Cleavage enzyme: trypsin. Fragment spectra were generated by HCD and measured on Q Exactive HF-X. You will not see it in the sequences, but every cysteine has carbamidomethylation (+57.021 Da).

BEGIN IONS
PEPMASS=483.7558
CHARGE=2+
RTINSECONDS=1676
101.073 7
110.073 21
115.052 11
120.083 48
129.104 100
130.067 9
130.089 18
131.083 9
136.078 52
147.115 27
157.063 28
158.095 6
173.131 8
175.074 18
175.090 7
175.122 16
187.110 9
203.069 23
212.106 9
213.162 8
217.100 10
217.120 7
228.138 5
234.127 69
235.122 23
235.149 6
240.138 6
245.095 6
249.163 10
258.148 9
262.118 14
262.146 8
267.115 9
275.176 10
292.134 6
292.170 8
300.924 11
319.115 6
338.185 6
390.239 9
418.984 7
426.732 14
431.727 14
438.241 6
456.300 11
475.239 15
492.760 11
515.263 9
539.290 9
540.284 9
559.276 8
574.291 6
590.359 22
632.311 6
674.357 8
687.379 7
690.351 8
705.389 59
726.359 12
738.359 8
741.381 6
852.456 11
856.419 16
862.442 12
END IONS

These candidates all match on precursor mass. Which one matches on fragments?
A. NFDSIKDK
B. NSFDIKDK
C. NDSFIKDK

A - NFDSIKDK. Tally of matched b and y ions: 7 for A, 4 for B and 4 for C.

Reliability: 99%
Labelled peaks: 120.08: immonium F; 129.10: y1-H2O; 130.09: y1-NH3; 147.12: y1; 234.13: a2; 245.10: b2-NH3; 262.12: b2; 262.15: y2; 390.24: y3; 426.73: y7 2+; 475.24: prec-NH3 2+; 590.36: y5; 687.38: y6-H2O; 705.39: y6; 852.46: y7